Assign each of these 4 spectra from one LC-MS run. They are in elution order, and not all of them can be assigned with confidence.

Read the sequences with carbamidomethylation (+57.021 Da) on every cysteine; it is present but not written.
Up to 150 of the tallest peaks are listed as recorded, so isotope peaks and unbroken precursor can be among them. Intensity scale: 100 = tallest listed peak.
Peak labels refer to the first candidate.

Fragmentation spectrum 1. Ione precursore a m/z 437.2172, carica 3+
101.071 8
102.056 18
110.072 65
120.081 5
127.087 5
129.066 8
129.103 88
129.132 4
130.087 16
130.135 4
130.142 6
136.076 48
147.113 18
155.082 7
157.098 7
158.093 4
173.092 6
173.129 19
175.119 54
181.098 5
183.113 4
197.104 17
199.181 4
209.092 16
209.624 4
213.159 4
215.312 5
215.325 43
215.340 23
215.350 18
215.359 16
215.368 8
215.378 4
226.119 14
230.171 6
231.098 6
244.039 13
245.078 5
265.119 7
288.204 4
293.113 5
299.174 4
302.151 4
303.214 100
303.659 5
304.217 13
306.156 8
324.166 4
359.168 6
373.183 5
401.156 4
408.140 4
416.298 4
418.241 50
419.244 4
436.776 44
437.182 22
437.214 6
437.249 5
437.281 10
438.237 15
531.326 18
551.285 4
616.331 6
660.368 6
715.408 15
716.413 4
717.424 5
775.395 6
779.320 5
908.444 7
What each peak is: none made
ID: no confident match

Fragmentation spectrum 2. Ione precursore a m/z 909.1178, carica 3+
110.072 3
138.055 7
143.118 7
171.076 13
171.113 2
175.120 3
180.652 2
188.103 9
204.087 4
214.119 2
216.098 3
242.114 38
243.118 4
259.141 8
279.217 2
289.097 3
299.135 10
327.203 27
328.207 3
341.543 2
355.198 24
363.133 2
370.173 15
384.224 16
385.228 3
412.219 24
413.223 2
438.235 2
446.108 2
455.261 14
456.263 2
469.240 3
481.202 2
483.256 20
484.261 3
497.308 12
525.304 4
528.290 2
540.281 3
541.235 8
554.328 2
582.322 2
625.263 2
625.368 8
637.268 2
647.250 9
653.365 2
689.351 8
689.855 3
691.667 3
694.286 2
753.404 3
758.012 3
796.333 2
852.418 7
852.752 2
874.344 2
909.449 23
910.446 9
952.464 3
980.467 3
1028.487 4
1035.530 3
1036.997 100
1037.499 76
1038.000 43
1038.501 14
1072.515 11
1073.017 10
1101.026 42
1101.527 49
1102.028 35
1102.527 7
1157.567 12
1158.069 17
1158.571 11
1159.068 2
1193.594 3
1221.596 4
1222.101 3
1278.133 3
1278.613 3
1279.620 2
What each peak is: none made
ID: not identified

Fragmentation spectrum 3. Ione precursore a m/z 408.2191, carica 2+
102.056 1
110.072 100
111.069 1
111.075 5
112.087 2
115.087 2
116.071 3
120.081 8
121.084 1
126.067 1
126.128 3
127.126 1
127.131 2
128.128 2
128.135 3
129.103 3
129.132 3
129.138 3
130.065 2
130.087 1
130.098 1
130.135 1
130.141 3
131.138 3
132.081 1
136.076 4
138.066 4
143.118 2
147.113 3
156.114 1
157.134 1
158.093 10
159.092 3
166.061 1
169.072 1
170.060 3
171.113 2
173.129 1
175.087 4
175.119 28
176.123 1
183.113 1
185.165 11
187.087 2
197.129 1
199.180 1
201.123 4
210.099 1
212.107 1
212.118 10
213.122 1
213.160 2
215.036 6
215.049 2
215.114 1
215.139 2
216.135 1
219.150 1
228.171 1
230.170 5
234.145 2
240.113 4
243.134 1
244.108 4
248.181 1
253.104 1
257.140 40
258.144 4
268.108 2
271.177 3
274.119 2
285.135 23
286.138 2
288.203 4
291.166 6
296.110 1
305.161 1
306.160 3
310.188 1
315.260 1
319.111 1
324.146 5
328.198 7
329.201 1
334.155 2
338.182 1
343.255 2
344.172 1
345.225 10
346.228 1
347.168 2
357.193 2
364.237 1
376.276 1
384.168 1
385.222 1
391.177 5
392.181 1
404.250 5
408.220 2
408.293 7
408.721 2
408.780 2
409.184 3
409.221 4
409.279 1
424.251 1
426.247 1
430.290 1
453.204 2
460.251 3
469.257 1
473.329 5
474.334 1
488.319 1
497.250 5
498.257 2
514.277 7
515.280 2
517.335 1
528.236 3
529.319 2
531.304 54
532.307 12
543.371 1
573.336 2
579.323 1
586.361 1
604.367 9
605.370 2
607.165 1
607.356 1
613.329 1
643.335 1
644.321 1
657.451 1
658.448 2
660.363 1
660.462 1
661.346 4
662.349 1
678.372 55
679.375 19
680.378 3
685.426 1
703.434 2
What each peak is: none made
ID: no reliable match

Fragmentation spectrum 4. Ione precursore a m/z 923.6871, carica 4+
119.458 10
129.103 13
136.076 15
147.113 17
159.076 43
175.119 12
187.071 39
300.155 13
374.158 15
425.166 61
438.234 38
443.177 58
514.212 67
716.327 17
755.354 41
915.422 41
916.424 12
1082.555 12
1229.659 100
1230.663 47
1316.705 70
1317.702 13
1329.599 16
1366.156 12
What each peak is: none made
ID: unassigned

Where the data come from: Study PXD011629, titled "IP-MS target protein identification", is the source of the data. Experimental condition: material: SDS-PAGE gel band of immunoprecipitate; treatment: immunoprecipitation with monoclonal antibody; extract: antibody pull-down, in-gel digest. Digestion enzyme: trypsin. Fragmentation technique: HCD.